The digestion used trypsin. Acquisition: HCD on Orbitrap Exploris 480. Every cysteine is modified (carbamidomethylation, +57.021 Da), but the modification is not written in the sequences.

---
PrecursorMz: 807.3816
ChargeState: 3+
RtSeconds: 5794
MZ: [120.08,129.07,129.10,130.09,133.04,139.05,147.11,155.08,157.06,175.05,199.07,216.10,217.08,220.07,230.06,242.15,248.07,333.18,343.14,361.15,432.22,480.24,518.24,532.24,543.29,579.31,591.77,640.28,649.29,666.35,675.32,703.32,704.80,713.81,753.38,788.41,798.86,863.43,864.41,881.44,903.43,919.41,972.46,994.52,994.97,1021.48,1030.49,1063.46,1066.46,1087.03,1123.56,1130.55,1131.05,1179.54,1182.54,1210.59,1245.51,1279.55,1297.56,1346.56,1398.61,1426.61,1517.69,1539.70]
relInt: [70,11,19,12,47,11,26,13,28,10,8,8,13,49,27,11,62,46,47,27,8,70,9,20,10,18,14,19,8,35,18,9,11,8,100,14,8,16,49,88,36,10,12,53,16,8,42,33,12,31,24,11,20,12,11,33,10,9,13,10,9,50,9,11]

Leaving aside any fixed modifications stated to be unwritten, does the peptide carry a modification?
None to report.

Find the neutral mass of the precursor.
First m/z − 1.00728, then × 3: 2419.123 Da.

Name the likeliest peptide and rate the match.
CSIASRIDCFSEIQSSVFGEK
Certainty: 99%

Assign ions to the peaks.
* 147.11 = y1 +K
* 333.18 = y3 +GE
* 480.24 = y4 +F
* 579.31 = y5 +V
* 666.35 = y6 +S
* 753.38 = y7 +S
* 881.44 = y8 +Q
* 994.52 = y9 +I
* 1123.56 = y10 +E
* 1210.59 = y11 +S
* 1517.69 = y13 +CF
* 994.97 = y17 2+
* 1030.49 = y18 2+ +A
* 1087.03 = y19 2+ +I
* 1130.55 = y20 2+ +S
* 248.07 = b2 +CS
* 361.15 = b3 +I
* 675.32 = b6 +ASR
* 788.41 = b7 +I
* 903.43 = b8 +D
* 1063.46 = b9 +C
* 532.24 = b9 2+
* 1297.56 = b11 +FS
* 649.29 = b11 2+
* 1426.61 = b12 +E
* 713.81 = b12 2+
* 1539.70 = b13 +I
* 129.10 = y1-H2O
* 130.09 = y1-NH3
* 863.43 = y8-H2O
* 864.41 = y8-NH3
* 1021.48 = y18-H2O 2+
* 230.06 = b2-H2O
* 343.14 = b3-H2O
* 1279.55 = b11-H2O
* 640.28 = b11-H2O 2+
* 704.80 = b12-H2O 2+
* 133.04 = a1
* 220.07 = a2
* 1398.61 = a12
* 199.07 = int SE-H2O
* 216.10 = int QS
* 217.08 = int SE
* 242.15 = int IQ
* 120.08 = imm. F
* 1131.05 = y20 2+ iso1